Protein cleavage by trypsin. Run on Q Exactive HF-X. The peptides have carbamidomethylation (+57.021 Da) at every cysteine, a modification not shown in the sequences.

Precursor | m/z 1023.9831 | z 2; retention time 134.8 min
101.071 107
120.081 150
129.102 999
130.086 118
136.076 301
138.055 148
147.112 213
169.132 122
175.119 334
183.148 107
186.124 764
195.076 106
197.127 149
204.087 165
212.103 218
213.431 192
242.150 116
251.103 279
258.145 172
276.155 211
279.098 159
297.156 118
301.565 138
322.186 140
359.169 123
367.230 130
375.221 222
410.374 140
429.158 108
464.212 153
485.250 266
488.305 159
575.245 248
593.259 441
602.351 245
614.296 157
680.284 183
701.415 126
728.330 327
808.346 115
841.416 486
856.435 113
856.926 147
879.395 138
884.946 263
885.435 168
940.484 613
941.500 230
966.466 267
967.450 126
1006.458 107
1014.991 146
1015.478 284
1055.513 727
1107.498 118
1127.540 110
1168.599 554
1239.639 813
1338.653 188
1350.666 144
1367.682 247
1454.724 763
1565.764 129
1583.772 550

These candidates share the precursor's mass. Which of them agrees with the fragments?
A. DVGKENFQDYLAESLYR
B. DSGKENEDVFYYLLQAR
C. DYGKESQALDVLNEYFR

DYGKESQALDVLNEYFR, labeled C. The counts of b and y ions that match are 2 for A, 2 for B and 23 for C.

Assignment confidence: 0.90
Fragment assignments:
Imm-Q	101.071
Imm-F	120.081
Imm-Y	136.076
y1	175.119
internal GK	186.124
a2	251.103
internal KE	258.145
b2	279.098
y2	322.186
b4	464.212
y3	485.250
b5-H2O	575.245
b5	593.259
y4	614.296
b6	680.284
y5	728.330
b7	808.346
y6	841.416
y14²⁺	856.435
b8	879.395
y15²⁺	884.946
y7	940.484
y16²⁺	966.466
precursor-H2O²⁺	1014.991
precursor-NH3²⁺	1015.478
y8	1055.513
b10	1107.498
y9	1168.599
y10	1239.639
y11-NH3	1350.666
y11	1367.682
y12	1454.724
y13-H2O	1565.764
y13	1583.772